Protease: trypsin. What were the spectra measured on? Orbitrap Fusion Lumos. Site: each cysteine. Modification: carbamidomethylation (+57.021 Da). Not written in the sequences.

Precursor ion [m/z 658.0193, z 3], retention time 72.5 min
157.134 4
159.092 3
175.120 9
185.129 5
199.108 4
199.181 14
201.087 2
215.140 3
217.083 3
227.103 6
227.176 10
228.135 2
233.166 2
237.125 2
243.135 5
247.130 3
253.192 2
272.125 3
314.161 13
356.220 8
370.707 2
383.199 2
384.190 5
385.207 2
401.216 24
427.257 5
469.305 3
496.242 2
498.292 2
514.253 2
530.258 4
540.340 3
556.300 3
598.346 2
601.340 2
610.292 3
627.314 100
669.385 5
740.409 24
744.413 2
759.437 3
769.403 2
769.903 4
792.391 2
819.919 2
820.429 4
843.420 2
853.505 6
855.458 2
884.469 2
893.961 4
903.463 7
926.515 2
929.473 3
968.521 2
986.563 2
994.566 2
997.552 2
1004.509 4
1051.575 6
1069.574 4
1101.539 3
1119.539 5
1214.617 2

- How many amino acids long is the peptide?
  17 residues.

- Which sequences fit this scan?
  IIELAEALDTYIPEPER
P(correct): 99%
Other contenders: none found

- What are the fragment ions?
  175.120 -> y1 | 401.216 -> y3 | 530.258 -> y4 | 627.314 -> y5 | 314.161 -> y5 2+ | 370.707 -> y6 2+ | 903.463 -> y7 | 1004.509 -> y8 | 1119.539 -> y9 | 227.176 -> b2 | 356.220 -> b3 | 469.305 -> b4 | 540.340 -> b5 | 669.385 -> b6 | 853.505 -> b8 | 968.521 -> b9 | 1069.574 -> b10 | 384.190 -> y3-NH3 | 610.292 -> y5-NH3 | 1101.539 -> y9-H2O | 1051.575 -> b10-H2O | 199.181 -> a2 | 157.134 -> internal LA-CO | 185.129 -> internal LA | 199.108 -> internal PE-CO | 201.087 -> internal AE | 215.140 -> internal IE-CO | 217.083 -> internal DT | 227.103 -> internal PE | 243.135 -> internal IE | 272.125 -> internal AEA | 385.207 -> internal LAEA | 427.257 -> internal IELA

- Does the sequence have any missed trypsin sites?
  No, none.

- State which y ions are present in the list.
  y1, y3, y4, y5, y6, y7, y8 and y9.